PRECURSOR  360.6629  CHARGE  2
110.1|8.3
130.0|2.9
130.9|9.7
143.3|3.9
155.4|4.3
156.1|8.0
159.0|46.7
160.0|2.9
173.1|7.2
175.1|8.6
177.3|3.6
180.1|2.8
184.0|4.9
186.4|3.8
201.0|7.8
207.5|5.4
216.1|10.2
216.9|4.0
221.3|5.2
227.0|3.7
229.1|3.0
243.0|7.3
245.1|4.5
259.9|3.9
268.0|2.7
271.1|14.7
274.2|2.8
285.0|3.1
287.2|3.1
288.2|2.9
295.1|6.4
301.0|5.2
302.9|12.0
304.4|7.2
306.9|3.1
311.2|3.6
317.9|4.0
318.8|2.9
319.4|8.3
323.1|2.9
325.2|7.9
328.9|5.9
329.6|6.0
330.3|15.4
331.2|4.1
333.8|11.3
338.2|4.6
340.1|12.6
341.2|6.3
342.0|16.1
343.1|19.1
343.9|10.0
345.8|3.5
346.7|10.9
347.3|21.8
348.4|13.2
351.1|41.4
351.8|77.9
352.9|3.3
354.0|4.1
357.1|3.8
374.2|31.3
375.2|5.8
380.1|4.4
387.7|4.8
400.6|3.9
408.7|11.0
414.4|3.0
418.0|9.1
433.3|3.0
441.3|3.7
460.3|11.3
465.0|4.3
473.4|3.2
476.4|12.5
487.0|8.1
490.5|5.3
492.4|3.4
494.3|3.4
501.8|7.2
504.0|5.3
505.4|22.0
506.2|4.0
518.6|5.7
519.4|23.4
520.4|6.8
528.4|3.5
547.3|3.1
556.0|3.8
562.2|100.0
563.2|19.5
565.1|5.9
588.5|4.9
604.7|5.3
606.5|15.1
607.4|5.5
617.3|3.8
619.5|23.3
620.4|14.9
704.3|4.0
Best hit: TGGMAFH (secure, 99%)
Mods: none
Formula: C31H45N9O9S
Theoretical neutral mass: 719.3061 Da
Precursor mass error: +7.1 ppm
Intensity explained: 40%
Bonds covered: 5 of 6
Protein's organism: Homo sapiens
Peptide ends: one end was not made by the enzyme
Stretches of unproven order: A5-F6
Explained peaks: 156.1 is y1, 374.2 is y3, 505.4 is y4, 562.2 is y5, 619.5 is y6, 159.0 is b2, 216.1 is b3, 347.3 is b4, 547.3 is b6-H2O, 130.9 is a2, 351.8 is precursor-H2O++, 110.1 is imm. H, 375.2 is y3 isotope, 506.2 is y4 isotope, 563.2 is y5 isotope

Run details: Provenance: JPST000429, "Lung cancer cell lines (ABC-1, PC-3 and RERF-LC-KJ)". The origin of the sample is Homo sapiens. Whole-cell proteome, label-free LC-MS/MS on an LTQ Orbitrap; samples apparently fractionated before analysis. Conditions of this sample: strain: RERF-LC-KJ; material: cells; health: lung adenocarcinoma. The peptides come from proteins digested with trypsin. Instrument used: LTQ Orbitrap. Fragmentation used: CID. Fragment m/z values are accurate only to about 0.5.